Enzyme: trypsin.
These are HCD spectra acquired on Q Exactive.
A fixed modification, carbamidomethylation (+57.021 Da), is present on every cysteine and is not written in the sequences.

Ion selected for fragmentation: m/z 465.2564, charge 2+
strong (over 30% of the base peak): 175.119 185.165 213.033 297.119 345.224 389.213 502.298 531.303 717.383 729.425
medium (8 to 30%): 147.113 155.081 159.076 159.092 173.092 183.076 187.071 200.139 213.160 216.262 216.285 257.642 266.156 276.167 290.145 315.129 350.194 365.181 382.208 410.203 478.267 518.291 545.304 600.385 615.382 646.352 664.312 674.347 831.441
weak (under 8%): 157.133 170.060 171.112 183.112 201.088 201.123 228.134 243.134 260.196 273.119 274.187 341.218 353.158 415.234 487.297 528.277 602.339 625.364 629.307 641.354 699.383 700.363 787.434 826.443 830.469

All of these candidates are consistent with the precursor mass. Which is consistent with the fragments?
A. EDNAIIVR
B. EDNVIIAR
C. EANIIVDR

Result: C, EANIIVDR. Matches among the b and y ions: 2 for A, 1 for B and 8 for C.

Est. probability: 0.99
Annotated peaks:
173.092  a2
175.119  y1
183.076  b2-H2O
201.088  b2
273.119  y2-NH3
290.145  y2
297.119  b3-H2O
315.129  b3
341.218  int NII
389.213  y3
410.203  b4-H2O
502.298  y4
615.382  y5
729.425  y6